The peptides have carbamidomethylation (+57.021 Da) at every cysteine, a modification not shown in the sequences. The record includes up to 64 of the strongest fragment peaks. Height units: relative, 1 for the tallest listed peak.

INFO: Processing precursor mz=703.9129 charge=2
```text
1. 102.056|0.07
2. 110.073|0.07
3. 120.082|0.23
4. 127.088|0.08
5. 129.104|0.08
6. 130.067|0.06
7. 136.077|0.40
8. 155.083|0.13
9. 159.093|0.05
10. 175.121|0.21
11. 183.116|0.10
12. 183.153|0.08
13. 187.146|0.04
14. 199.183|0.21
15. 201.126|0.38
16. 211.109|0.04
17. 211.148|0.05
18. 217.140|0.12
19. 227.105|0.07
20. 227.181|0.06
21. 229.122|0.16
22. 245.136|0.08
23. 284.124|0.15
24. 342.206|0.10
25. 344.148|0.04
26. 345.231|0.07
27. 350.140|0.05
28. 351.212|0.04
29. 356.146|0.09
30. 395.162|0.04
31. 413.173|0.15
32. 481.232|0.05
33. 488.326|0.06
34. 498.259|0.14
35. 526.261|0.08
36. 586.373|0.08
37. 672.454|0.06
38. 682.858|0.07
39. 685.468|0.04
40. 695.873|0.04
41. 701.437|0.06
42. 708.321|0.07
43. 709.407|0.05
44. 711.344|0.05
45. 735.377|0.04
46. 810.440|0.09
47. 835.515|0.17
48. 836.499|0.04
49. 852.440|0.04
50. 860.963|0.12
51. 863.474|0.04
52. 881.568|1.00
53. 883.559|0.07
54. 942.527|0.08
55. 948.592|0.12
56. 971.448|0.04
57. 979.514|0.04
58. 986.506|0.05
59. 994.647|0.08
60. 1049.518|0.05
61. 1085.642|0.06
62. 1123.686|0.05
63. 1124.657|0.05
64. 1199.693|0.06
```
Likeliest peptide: GPEELPVVGQLLR
Est. probability: 99%
Modified residues: none | Formula: C63H107N17O19 | Theoretical neutral mass: 1405.7929 Da | Mass error: +13.0 ppm | Intensity explained: 34% | Backbone bonds with an ion: 6 of 12 | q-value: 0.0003 | Organism: Homo sapiens | Observed mass: 1405.811 Da | Peptide ends: one end was not made by the enzyme | Order taken from the database: G1-P2, P6-V8, G9-L12
Labelled peaks: E immonium 102.056, a(2) 127.088, b(2) 155.083, y(1) 175.121, b(3) 284.124, b(4)-H2O 395.162, b(4) 413.173, a(5) 498.259, b(5) 526.261, y(5) 586.373, y(8) 881.568, y(9) 994.647, y(10) 1123.686

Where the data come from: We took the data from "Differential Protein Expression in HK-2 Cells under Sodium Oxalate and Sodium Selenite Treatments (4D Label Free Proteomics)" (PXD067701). Taxon: Homo sapiens. The sample: strain: HK-2; material: cells; treatment: sodium oxalate. Digest: trypsin. Instrument used: Q Exactive. Fragmentation used: HCD.